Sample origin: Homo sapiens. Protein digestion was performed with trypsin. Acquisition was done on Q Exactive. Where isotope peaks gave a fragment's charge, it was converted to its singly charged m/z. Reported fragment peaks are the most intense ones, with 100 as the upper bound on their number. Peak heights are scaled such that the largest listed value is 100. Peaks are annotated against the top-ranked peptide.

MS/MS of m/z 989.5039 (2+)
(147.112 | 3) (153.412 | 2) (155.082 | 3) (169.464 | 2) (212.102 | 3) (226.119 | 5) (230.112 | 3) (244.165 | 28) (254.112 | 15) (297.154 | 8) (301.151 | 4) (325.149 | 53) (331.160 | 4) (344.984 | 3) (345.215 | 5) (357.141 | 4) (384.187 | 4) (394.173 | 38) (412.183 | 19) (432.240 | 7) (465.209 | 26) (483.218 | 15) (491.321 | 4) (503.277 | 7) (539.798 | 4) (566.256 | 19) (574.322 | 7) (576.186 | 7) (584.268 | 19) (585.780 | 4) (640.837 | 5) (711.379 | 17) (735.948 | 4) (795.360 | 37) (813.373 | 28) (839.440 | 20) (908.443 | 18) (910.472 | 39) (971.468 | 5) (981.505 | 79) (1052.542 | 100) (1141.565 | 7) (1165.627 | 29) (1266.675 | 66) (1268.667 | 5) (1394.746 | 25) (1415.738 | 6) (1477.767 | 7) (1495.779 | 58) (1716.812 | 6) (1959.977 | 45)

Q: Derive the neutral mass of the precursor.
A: 1976.993 Da. Working: subtract the proton mass 1.00728 from the m/z, then multiply by 2.

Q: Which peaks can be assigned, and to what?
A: [(147.112, "y1"), (155.082, "a2"), (212.102, "internal TQ-H2O"), (226.119, "a3"), (230.112, "internal TQ"), (244.165, "y2"), (254.112, "b3"), (297.154, "a4"), (301.151, "internal ATQ"), (325.149, "b4"), (331.160, "internal TQT"), (345.215, "y3"), (384.187, "a5"), (394.173, "b5-H2O"), (412.183, "b5"), (432.240, "y4"), (465.209, "b6-H2O"), (483.218, "b6"), (503.277, "y5"), (566.256, "b7-H2O"), (574.322, "y6"), (584.268, "b7"), (711.379, "y7"), (795.360, "b9-H2O"), (813.373, "b9"), (839.440, "y8"), (908.443, "b10-H2O"), (910.472, "y9"), (981.505, "y10"), (1052.542, "y11"), (1165.627, "y12"), (1266.675, "y13"), (1394.746, "y14"), (1477.767, "y15-H2O"), (1495.779, "y15"), (1716.812, "b19-H2O")]

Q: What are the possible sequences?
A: (pyro)-QAAASATQTIAAAQHAASTPK
Reliability: high

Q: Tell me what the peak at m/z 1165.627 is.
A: Peak at m/z 1165.627, assigned y12: the last 12 residues (IAAAQHAASTPK), charge 1+.

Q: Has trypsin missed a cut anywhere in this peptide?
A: The peptide contains none.

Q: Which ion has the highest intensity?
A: The peak at m/z 1052.542 belongs to y11, i.e. the last 11 residues (AAAQHAASTPK), charge 1+.

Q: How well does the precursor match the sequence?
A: Since the calculated m/z is 989.5031, the error works out to +0.8 ppm.